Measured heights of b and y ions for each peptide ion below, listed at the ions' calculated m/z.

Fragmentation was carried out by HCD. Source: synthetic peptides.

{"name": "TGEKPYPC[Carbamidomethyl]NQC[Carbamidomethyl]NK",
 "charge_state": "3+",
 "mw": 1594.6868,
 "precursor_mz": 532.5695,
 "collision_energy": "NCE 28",
 "msms": {"131.081": [16, "y2 2+"], "147.113": [10, "y1"], "159.076": [37, "b2"], "261.156": [11, "y2"], "387.195": [13, "b7 2+"], "421.186": [26, "y3"], "460.689": [100, "y7 2+"], "467.210": [13, "b8 2+"], "524.232": [20, "b9 2+"], "549.245": [16, "y4"], "588.261": [13, "b10 2+"], "590.747": [20, "y9 2+"], "654.795": [24, "y10 2+"], "663.288": [55, "y5"], "676.330": [90, "b6"], "719.316": [31, "y11 2+"], "747.827": [69, "y12 2+"], "823.319": [26, "y6"], "920.371": [31, "y7"]}}

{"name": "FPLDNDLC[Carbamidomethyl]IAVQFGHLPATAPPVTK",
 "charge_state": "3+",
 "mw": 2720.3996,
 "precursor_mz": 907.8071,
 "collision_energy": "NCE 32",
 "msms": {"147.113": [6, "y1"], "245.128": [19, "b2"], "248.160": [20, "y2"], "347.229": [1, "y3"], "358.213": [5, "b3"], "441.258": [1, "y9 2+"], "444.282": [12, "y4"], "473.239": [8, "b4"], "497.800": [1, "y10 2+"], "541.334": [100, "y5"], "566.330": [1, "y11 2+"], "587.282": [3, "b5"], "594.840": [1, "y12 2+"], "612.372": [8, "y6"], "702.309": [8, "b6"], "713.419": [5, "y7"], "732.404": [1, "y14 2+"], "781.938": [2, "y15 2+"], "784.456": [2, "y8"], "815.393": [4, "b7"], "817.457": [4, "y16 2+"], "864.414": [12, "b15 2+"], "873.999": [3, "y17 2+"], "881.509": [84, "y9"], "920.956": [8, "b16 2+"], "954.014": [5, "y18 2+"], "975.424": [7, "b8"], "994.593": [11, "y10"], "1005.001": [2, "b18 2+"], "1010.556": [2, "y19 2+"], "1055.525": [1, "b19 2+"], "1068.070": [2, "y20 2+"], "1088.508": [5, "b9"], "1091.043": [2, "b20 2+"], "1125.091": [1, "y21 2+"], "1131.652": [4, "y11"], "1139.570": [1, "b21 2+"], "1159.545": [7, "b10"], "1182.604": [4, "y22 2+"], "1188.674": [8, "y12"], "1239.146": [2, "y23 2+"], "1258.614": [4, "b11"], "1287.673": [1, "y24 2+"], "1335.742": [6, "y13"], "1386.672": [3, "b12"], "1463.801": [3, "y14"], "1533.741": [1, "b13"], "1562.869": [1, "y15"], "1590.762": [2, "b14"], "1633.906": [2, "y16"], "1840.905": [1, "b16"], "1937.958": [1, "b17"]}}

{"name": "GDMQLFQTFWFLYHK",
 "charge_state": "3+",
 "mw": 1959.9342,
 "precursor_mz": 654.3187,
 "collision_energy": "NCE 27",
 "msms": {"147.113": [9, "y1"], "173.056": [9, "b2"], "284.172": [15, "y2"], "304.096": [14, "b3"], "432.155": [5, "b4"], "447.235": [25, "y3"], "447.237": [25, "y6 2+"], "545.239": [16, "b5"], "560.319": [24, "y4"], "635.324": [23, "y9 2+"], "707.388": [40, "y5"], "708.859": [74, "y10 2+"], "765.401": [100, "y11 2+"], "829.430": [40, "y12 2+"], "893.467": [65, "y6"], "894.950": [18, "y13 2+"], "1040.535": [30, "y7"], "1141.583": [49, "y8"], "1269.641": [9, "y9"]}}

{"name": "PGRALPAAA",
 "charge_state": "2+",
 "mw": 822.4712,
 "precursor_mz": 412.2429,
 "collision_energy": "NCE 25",
 "msms": {"161.092": [35, "y2"], "232.129": [1, "y3"], "248.156": [5, "b5 2+"], "296.682": [22, "b6 2+"], "311.183": [3, "b3"], "329.182": [15, "y4"], "332.200": [69, "b7 2+"], "367.719": [85, "b8 2+"], "382.220": [2, "b4"], "495.304": [36, "b5"], "592.357": [2, "b6"], "663.394": [100, "b7"], "726.426": [2, "y8"], "734.431": [28, "b8"]}}

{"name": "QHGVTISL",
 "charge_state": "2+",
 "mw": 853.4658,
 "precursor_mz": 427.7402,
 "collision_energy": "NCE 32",
 "msms": {"110.071": [12, "imm. H"], "132.102": [98, "y1"], "219.134": [100, "y2"], "262.135": [2, "b5 2+"], "266.125": [20, "b2"], "323.146": [14, "b3"], "422.215": [13, "b4"], "523.262": [29, "b5"], "636.346": [18, "b6"]}}

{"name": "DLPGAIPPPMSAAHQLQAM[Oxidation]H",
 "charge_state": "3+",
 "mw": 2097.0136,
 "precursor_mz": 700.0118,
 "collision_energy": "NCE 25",
 "msms": {"156.077": [2, "y1"], "229.118": [1, "b2"], "383.193": [1, "b4"], "454.230": [7, "b5"], "567.314": [5, "b6"], "615.292": [1, "y5"], "669.308": [3, "y12 2+"], "717.834": [7, "y13 2+"], "743.350": [1, "y6"], "766.361": [100, "y14 2+"], "822.903": [8, "y15 2+"], "858.421": [2, "y16 2+"], "880.409": [1, "y7"], "886.932": [3, "y17 2+"], "935.459": [4, "y18 2+"], "1337.609": [1, "y12"], "1434.662": [1, "y13"], "1531.714": [1, "y14"]}}

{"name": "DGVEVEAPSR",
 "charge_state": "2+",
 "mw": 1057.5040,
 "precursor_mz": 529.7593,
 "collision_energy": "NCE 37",
 "msms": {"173.056": [22, "b2"], "175.119": [13, "y1"], "262.151": [3, "y2"], "272.124": [47, "b3"], "329.680": [1, "y6 2+"], "359.204": [42, "y3"], "401.167": [20, "b4"], "430.241": [88, "y4"], "472.246": [2, "y9 2+"], "500.235": [1, "b5"], "559.283": [100, "y5"], "629.278": [1, "b6"], "658.352": [81, "y6"], "787.394": [100, "y7"], "797.368": [1, "b8"], "886.463": [2, "y8"], "943.484": [1, "y9"]}}

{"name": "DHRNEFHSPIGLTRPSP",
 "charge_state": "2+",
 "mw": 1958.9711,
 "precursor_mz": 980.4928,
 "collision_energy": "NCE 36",
 "msms": {"116.071": [3, "y1"], "203.103": [3, "y2"], "253.093": [6, "b2"], "300.155": [9, "y3"], "409.194": [3, "b3"], "456.257": [3, "y4"], "512.223": [2, "b8 2+"], "523.237": [1, "b4"], "557.304": [2, "y5"], "645.802": [2, "b11 2+"], "652.280": [4, "b5"], "670.388": [1, "y6"], "727.410": [4, "y7"], "799.348": [2, "b6"], "830.919": [6, "b14 2+"], "840.494": [2, "y8"], "854.450": [2, "y15 2+"], "922.979": [100, "y16 2+"], "936.407": [2, "b7"], "937.547": [13, "y9"], "1023.439": [3, "b8"], "1024.579": [8, "y10"], "1161.637": [6, "y11"], "1308.706": [3, "y12"], "1551.791": [1, "y14"]}}